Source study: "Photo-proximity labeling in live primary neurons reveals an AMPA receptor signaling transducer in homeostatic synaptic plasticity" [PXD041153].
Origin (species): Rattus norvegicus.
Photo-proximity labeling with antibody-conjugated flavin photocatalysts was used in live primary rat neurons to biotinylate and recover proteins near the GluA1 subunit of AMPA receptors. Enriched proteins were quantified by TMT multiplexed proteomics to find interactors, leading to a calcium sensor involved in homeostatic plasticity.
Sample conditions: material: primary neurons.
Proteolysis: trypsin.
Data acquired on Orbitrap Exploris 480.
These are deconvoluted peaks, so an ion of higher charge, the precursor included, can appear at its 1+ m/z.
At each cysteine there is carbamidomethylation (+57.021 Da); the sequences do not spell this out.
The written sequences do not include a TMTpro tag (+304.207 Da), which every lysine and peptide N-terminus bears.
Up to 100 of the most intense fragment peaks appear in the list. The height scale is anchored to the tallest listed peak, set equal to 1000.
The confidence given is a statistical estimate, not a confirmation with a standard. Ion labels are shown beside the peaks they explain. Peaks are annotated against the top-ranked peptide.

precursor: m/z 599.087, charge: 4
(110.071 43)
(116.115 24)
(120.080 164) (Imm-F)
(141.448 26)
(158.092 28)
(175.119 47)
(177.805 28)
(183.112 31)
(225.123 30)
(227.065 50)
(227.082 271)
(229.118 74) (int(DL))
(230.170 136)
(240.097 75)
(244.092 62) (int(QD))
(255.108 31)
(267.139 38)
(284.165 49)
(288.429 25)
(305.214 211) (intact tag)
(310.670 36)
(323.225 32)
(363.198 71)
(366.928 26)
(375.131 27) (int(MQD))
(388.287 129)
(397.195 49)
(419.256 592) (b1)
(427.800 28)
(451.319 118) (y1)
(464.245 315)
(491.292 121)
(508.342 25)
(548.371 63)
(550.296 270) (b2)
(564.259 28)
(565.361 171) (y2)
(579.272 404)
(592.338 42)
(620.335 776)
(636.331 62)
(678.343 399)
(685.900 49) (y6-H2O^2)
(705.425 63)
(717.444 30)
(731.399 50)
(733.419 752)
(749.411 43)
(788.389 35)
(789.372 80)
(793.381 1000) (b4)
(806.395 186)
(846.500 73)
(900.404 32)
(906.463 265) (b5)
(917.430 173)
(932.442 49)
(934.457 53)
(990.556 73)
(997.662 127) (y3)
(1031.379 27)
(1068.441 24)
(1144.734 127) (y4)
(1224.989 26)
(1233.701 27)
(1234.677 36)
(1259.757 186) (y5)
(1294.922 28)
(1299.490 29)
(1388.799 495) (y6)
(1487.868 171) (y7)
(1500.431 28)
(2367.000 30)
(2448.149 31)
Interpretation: NMQDLVEDFKNK
Posterior probability: 0.99
Formula: C87[13C]21H176N20[15N]6O31S; Calculated mass: 2392.3242 Da; Share of listed intensity explained: 43%; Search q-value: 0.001; Residues whose order the peaks leave open: Q3-D4